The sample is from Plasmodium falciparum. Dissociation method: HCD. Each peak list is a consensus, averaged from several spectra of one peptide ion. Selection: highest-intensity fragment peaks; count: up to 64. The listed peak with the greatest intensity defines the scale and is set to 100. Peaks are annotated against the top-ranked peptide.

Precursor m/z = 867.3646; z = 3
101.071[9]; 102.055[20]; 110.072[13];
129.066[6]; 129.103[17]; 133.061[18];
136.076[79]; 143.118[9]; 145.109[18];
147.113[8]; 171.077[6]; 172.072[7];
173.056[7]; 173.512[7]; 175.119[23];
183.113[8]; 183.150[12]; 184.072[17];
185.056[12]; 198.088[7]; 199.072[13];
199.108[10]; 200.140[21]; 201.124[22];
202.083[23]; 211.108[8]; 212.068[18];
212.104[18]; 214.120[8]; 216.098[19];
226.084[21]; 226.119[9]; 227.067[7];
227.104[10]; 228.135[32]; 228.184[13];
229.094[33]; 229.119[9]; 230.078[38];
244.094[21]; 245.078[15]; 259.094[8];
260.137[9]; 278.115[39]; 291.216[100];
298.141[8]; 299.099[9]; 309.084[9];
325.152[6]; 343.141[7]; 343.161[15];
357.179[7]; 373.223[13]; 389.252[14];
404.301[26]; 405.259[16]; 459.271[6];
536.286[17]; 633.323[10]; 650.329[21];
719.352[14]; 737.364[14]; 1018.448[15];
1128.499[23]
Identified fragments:
y1: 175.119
y3: 389.252
y5: 633.323
b1: 260.137
b2: 373.223
b3: 536.286
b4: 650.329
b5: 737.364
b8: 1128.499
y9-H3PO4: 1018.448
b5-H2O: 719.352
int DLN: 343.161
int LNE: 357.179
imm E: 102.055
imm Y: 136.076
tag ion: 145.109
Leading candidate: (itraq4)-DLYNSFEDLNESS(ph)NDEDTLR [50%]; or (itraq4)-DLYNSFEDLNES(ph)SNDEDTLR [50%]